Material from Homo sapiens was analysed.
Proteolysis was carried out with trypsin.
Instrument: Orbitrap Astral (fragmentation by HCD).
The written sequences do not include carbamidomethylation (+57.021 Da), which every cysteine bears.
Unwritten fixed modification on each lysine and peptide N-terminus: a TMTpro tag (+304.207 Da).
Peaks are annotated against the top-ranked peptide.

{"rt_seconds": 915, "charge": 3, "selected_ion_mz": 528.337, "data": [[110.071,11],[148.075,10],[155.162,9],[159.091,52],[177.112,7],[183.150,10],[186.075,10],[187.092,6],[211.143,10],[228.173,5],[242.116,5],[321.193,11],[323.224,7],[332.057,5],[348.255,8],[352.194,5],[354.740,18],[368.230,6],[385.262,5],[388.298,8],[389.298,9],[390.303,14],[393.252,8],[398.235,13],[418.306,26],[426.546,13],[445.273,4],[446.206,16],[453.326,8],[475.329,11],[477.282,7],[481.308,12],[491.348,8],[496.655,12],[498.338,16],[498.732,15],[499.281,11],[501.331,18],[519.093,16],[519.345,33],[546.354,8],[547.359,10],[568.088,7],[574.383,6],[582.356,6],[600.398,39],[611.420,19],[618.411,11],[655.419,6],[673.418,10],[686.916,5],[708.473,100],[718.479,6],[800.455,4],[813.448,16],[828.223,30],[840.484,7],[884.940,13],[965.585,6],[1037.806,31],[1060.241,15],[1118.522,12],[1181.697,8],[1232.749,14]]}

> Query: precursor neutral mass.
1581.989 Da, where the mass equals 3 times (m/z − 1.00728).

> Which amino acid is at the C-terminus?
Arginine [R].

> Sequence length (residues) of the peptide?
Peptide length = 11 residues.

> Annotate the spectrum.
{"159.091": "imm W", "183.150": "int(PL-CO)", "211.143": "int(PL)", "354.740": "y6 2+", "368.230": "y3-NH3", "390.303": "a1", "481.308": "y4-NH3", "491.348": "a2", "498.338": "y4", "501.331": "b2-H2O", "519.345": "b2", "600.398": "b3-H2O", "611.420": "y5", "618.411": "b3", "708.473": "y6", "965.585": "y8"}

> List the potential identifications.
LTVWAPLLPLR
Assignment confidence: 99%

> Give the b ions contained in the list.
b2 and b3.